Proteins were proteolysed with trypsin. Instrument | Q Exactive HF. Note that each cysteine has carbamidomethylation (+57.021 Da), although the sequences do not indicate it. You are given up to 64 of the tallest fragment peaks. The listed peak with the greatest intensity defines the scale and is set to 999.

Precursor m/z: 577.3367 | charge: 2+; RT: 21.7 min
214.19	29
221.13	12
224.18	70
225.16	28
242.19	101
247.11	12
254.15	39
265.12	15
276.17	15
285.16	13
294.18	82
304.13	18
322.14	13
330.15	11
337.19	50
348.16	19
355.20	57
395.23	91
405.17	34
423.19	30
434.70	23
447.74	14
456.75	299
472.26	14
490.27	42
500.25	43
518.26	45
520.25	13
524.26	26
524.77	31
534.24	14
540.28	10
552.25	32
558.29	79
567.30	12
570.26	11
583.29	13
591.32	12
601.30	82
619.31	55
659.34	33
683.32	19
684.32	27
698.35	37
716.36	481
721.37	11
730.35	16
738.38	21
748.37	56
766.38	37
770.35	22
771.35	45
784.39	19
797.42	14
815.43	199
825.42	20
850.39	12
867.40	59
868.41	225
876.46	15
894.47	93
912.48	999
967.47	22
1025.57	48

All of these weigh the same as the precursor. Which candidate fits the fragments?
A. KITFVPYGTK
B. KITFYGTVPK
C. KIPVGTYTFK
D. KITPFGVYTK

KIPVGTYTFK, candidate C.

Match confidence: 99%
Identified fragments: 214.19 is a2; 224.18 is b2-H2O; 225.16 is b2-NH3; 242.19 is b2; 247.11 is int TY-H2O; 254.15 is int PVG; 265.12 is int TY; 276.17 is y2-H2O; 294.18 is y2; 304.13 is int GTY-H2O; 322.14 is int GTY; 355.20 is int PVGT; 395.23 is y3; 423.19 is int GTYT; 447.74 is y8-H2O^2+; 456.75 is y8^2+; 518.26 is int PVGTY; 540.28 is y4-H2O; 558.29 is y4; 619.31 is int PVGTYT; 659.34 is y5; 698.35 is y6-H2O; 716.36 is y6; 797.42 is y7-H2O; 815.43 is y7; 894.47 is y8-H2O; 912.48 is y8; 1025.57 is y9